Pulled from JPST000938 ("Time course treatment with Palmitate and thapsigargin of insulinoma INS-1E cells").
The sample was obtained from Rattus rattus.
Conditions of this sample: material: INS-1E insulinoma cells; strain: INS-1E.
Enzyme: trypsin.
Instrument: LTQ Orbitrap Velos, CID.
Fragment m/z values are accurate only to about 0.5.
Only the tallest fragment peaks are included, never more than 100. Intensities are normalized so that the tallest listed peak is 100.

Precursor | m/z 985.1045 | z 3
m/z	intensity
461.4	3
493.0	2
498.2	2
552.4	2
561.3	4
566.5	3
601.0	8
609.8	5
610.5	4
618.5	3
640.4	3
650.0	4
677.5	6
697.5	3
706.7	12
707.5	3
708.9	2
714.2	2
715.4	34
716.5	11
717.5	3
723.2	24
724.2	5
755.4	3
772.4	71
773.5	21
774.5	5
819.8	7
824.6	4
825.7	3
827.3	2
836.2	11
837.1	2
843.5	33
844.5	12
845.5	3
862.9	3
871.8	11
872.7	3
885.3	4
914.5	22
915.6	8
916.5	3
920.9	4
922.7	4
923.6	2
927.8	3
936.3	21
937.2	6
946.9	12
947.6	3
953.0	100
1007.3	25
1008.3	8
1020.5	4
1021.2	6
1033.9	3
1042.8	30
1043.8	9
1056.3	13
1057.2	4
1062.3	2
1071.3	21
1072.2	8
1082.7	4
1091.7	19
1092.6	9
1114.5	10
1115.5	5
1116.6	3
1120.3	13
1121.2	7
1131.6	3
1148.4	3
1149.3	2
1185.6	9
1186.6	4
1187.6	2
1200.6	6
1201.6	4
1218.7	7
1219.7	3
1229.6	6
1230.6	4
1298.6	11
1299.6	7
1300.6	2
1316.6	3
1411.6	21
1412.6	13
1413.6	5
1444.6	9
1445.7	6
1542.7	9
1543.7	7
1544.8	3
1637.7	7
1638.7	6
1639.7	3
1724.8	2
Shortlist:
1. [iTRAQ8plex]-RFS[Phospho]FC[Carbamidomethyl]FSPEPEAEAAAGPGPC[Carbamidomethyl]ER - 0.75
Marked peaks:
772.4 → y7
715.4 → y6
843.5 → y8
1042.8 → b16-H3PO4^2
1007.3 → b15-H3PO4^2
723.2 → b9-H3PO4^2
914.5 → y9
773.5 → y7 iso1
1411.6 → y14
1071.3 → b17-H3PO4^2
936.3 → b13-H3PO4^2 or y18^2
1091.7 → b16^2
1056.3 → b15^2
1412.6 → y14 iso1
1120.3 → b17^2
706.7 → y14^2
844.5 → y8 iso1
1298.6 → b7-H2O
716.5 → y6 iso1
871.8 → b12-H3PO4^2
836.2 → b11-H3PO4^2
1114.5 → y11
1542.7 → b9
1185.6 → y12
915.6 → y9 iso1
1218.7 → b7-H3PO4
1543.7 → b9 iso1
677.5 → b3-H3PO4
1229.6 → b6
1115.5 → y11 iso1
1186.6 → y12 iso1
824.6 → b4-H3PO4
561.3 → y4
1230.6 → b6 iso1
461.4 → b1
566.5 → b6-H3PO4^2
1219.7 → b7-H3PO4 iso1
618.5 → y5
1131.6 → b6-H3PO4
1148.4 → b19-H3PO4^2
825.7 → b4-H3PO4 iso1
755.4 → y7-NH3
1724.8 → y17
493.0 → b5-H3PO4^2